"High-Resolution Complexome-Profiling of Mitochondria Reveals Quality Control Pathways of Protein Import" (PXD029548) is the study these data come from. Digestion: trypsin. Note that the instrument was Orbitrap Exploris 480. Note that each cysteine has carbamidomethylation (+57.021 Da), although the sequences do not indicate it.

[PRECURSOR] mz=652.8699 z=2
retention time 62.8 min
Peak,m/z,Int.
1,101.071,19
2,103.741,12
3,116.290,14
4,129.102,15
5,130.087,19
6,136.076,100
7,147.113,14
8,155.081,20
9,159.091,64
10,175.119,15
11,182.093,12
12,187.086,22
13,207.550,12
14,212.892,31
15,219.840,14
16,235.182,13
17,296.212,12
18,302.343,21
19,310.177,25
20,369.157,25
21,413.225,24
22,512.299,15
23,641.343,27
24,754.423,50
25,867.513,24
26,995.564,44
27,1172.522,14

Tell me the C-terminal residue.
Lysine, symbol K.

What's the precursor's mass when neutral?
The m/z less the proton mass (1.00728), all multiplied by 2, is 1303.725 Da.

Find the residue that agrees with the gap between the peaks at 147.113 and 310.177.
Taking the difference yields 163.064, in agreement with tyrosine (Y), residue mass 163.063.

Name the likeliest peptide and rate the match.
RNLQLELQYK - 99%

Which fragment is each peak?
{"147.113": "y1", "310.177": "y2", "512.299": "b4", "754.423": "b6", "867.513": "b7", "995.564": "b8", "129.102": "y1-H2O", "130.087": "y1-NH3", "101.071": "Imm-Q", "136.076": "Imm-Y"}

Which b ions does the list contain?
b4, b6, b7 and b8.

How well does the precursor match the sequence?
Calc. m/z 652.8697, error +0.3 ppm.

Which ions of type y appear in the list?
y1 and y2.